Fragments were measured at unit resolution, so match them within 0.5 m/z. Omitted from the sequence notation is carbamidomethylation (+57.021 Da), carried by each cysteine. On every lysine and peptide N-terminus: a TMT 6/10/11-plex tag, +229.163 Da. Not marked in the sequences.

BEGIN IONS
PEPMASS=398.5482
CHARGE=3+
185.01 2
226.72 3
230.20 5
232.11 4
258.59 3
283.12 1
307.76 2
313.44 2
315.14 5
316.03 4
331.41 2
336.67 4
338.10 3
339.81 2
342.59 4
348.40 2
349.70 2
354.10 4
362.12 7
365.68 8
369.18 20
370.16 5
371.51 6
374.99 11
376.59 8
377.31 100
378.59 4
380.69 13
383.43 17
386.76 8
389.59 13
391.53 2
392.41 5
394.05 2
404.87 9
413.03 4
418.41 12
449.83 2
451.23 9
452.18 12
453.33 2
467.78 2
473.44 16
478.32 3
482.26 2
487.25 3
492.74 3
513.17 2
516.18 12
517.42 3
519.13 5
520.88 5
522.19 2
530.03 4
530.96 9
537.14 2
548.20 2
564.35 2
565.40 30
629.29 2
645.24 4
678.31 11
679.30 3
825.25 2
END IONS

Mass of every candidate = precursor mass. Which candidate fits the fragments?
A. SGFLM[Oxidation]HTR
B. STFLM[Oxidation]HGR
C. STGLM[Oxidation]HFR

Answer: B
A count of matched b and y ions gives 2 for A, 11 for B and 2 for C.

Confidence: confident, 98%
Fragment matches:
232.11	y(2)
258.59	y(4)^2+
315.14	y(5)^2+
339.81	b(4)^2+
369.18	y(3)
370.16	y(3) isotope
418.41	b(2)
516.18	y(4)
565.40	b(3)
629.29	y(5)
678.31	b(4)
679.30	b(4) isotope